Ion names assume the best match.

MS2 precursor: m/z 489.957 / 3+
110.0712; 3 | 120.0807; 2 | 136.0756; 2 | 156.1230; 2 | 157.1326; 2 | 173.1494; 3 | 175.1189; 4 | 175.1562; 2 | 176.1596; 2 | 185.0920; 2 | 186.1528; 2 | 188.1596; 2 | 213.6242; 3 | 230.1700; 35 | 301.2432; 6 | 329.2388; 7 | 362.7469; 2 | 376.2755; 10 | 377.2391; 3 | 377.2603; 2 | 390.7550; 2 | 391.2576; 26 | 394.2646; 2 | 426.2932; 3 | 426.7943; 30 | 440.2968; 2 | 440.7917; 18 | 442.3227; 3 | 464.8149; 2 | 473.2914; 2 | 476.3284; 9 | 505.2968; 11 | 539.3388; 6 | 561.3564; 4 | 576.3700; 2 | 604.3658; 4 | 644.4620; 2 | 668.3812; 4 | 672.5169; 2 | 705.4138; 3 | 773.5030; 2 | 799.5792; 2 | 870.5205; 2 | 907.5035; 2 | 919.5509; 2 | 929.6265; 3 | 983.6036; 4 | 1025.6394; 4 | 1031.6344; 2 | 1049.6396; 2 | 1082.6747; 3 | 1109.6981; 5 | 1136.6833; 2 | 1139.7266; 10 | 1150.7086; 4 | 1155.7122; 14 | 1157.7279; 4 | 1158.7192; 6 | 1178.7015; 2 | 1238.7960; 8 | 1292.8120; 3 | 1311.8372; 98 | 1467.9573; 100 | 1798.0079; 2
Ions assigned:
imm(F): 120.0807
tag ion: 230.1700
y1: 376.2755
b1: 377.2391
y2-NH3: 473.2914
b2: 505.2968
y3: 561.3564
a3: 576.3700
b3: 604.3658
b4: 705.4138
b6: 907.5035
Possible identities: {"[TMT6plex]-FQVTTTANK[TMT6plex]": "good"}
Modifications: a TMT 6/10/11-plex tag on the N-terminus and a TMT 6/10/11-plex tag on K9
Chemical formula: C60[13C]8H112N14[15N]2O19
Calculated mass: 1466.8499 Da
Matched intensity: 15%
Bond coverage: 6 of 8
Order not fixed by the main ion series: A7-N8

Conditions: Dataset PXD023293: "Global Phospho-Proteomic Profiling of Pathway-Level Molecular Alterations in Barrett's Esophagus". The sample derives from Homo sapiens. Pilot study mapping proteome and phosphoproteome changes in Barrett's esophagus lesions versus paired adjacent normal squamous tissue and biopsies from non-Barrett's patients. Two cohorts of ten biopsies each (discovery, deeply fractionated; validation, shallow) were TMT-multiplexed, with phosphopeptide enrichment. Conditions of this sample: material: esophageal biopsy; multiplexed: Barrett's esophagus, paired adjacent normal and non-Barrett's control biopsies. Proteins were digested with trypsin. MS/MS acquired on Q Exactive HF-X. Fragments with a clear isotope pattern were recalculated as singly charged ions.